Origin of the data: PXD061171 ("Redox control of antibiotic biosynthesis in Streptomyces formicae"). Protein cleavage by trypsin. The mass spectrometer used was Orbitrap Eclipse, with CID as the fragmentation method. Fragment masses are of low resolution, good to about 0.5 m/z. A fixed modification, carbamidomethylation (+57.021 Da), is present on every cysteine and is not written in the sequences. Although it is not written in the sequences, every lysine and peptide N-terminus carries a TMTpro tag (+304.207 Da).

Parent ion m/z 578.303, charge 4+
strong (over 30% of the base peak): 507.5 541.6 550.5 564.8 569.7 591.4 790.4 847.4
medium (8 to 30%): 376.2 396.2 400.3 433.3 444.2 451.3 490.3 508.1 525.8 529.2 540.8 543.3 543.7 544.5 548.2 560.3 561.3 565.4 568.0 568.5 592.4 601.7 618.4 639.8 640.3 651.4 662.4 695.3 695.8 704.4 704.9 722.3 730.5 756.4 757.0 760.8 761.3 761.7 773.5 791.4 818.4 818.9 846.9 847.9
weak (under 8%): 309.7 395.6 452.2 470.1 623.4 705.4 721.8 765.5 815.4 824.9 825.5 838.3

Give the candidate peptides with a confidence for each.
AGGQGDLENHLDHAFGIVR - 99%

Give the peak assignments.
- b13 3+, 550.5
- y15 2+, 847.4
- y5, 591.4
- b9-H2O 2+, 564.8
- b6, 790.4
- y12 2+, 704.4
- y4, 444.2
- b3, 490.3
- y13 2+, 760.8
- b12 2+, 756.4
- y6, 662.4
- b2, 433.3
- y5 isotope, 592.4
- y11 2+, 639.8
- b1, 376.2
- b4, 618.4
- b6 isotope, 791.4
- y14 2+, 818.4
- b13 2+, 824.9
- b4 2+, 309.7
- y12 3+, 470.1

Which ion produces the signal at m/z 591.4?
Peak m/z 591.4 -> y5: the last 5 residues (FGIVR), charge 1+.

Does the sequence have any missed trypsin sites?
None were missed.

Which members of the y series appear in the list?
y4, y5, y6, y11, y12, y13, y14 and y15.

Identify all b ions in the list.
b1, b2, b3, b4, b6, b12 and b13.